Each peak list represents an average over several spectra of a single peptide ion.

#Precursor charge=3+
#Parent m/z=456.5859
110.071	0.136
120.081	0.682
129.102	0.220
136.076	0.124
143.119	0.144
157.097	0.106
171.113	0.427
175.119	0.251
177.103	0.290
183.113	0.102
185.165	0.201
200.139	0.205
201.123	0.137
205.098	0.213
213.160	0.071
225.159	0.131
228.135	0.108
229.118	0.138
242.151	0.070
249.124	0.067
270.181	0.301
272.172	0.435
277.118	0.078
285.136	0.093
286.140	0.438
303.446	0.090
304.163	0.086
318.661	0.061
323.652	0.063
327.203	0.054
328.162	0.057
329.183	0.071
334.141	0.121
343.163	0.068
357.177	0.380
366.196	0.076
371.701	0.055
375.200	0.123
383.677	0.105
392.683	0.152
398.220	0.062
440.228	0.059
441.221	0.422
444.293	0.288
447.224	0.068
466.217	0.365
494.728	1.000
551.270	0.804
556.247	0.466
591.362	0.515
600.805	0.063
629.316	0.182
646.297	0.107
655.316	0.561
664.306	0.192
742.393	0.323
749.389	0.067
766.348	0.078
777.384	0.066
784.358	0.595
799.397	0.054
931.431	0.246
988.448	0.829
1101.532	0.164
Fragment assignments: {"120.081": "immonium F", "136.076": "immonium Y", "175.119": "y1", "323.652": "b5-H2O++", "444.293": "y4", "591.362": "y5", "646.297": "b5-H2O", "664.306": "b5", "749.389": "a6", "777.384": "b6"}
Putative IDs:
1) YDRQTIFGLVR 0.90
PTMs: none
Chemical formula: C62H98N18O17
Calculated monoisotopic mass: 1366.7357 Da
Explained intensity: 16%
Order not shown by the fragments: Y1-T5, G8-V10

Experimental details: The sample is from Escherichia coli. Precursors were fragmented using HCD.